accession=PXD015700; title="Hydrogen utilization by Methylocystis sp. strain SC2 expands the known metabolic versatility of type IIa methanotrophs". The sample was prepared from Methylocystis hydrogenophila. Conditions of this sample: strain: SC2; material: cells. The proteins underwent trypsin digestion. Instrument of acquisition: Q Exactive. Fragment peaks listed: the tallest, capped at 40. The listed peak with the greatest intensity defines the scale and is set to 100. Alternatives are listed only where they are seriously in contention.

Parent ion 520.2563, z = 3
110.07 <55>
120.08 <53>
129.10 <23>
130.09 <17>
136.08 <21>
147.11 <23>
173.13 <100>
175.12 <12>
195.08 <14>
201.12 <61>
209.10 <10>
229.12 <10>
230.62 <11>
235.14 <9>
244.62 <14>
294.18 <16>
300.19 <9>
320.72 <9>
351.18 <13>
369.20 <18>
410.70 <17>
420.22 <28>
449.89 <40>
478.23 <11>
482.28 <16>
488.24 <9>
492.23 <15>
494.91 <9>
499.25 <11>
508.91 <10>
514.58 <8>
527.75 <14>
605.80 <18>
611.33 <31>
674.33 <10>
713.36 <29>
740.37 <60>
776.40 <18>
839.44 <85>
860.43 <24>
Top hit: NPHAAAHFGQYAFK - confident
Precursor mass error: -0.4 ppm; Intensity explained: 39%; Precursor neutral mass: 1557.747 Da
Fragment assignments:
110.07 → imm H
120.08 → imm F
129.10 → y1-18
130.09 → y1-17
136.08 → imm Y
147.11 → y1
195.08 → b2-17
294.18 → y2
351.18 → internal HAAA
449.89 → y12(3+)
499.25 → y8(2+)
514.58 → precursor-17(3+)
605.80 → y11(2+)
674.33 → y12(2+)
713.36 → y6
860.43 → y7